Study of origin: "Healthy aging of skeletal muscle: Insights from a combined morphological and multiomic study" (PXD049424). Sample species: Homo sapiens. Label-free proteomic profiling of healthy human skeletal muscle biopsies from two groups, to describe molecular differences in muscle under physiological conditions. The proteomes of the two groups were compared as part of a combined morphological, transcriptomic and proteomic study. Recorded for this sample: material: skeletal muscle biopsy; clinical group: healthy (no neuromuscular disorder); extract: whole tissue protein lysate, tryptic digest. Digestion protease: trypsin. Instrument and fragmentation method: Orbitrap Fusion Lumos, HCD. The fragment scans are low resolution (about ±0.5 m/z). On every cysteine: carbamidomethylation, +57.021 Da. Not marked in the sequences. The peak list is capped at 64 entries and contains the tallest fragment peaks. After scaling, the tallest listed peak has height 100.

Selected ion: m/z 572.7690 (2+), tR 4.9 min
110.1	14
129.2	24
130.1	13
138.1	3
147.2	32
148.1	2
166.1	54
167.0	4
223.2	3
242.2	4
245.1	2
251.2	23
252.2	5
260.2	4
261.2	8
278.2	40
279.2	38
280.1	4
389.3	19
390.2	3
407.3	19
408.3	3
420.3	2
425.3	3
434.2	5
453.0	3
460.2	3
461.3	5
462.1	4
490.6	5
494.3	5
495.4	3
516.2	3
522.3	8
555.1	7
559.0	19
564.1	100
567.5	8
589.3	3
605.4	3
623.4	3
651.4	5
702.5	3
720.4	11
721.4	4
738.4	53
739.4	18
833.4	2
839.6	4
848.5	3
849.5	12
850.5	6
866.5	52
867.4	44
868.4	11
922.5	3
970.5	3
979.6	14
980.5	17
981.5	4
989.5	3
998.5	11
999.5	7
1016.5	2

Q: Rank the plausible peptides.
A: [Formyl]-HLKSEDEMK
ID confidence: highly likely

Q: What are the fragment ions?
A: 147.2 = y(1), 278.2 = y(2), 522.3 = y(4), 651.4 = y(5), 738.4 = y(6), 866.5 = y(7), 979.6 = y(8), 166.1 = b(1), 494.3 = b(4), 623.4 = b(5), 998.5 = b(8), 129.2 = y(1)-H2O, 260.2 = y(2)-H2O, 848.5 = y(7)-H2O, 605.4 = b(5)-H2O, 720.4 = b(6)-H2O, 980.5 = b(8)-H2O, 138.1 = a(1), 251.2 = a(2), 970.5 = a(8), 261.2 = b(2)-H2O or y(2)-NH3, 389.3 = b(3)-H2O or y(3)-H2O, 407.3 = y(3) or b(3), 849.5 = b(7)-H2O or y(7)-NH3, 564.1 = precursor-H2O++, 110.1 = imm. H, 739.4 = y(6) M+1, 999.5 = b(8) M+1

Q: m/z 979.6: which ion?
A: Assignment for m/z 979.6: y(8), i.e. the last 8 residues (LKSEDEMK), charge 1+.

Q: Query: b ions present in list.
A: b1, b4, b5 and b8.

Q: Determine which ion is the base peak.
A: mz=564.1; ion=precursor-H2O++; description=the whole peptide after loss of water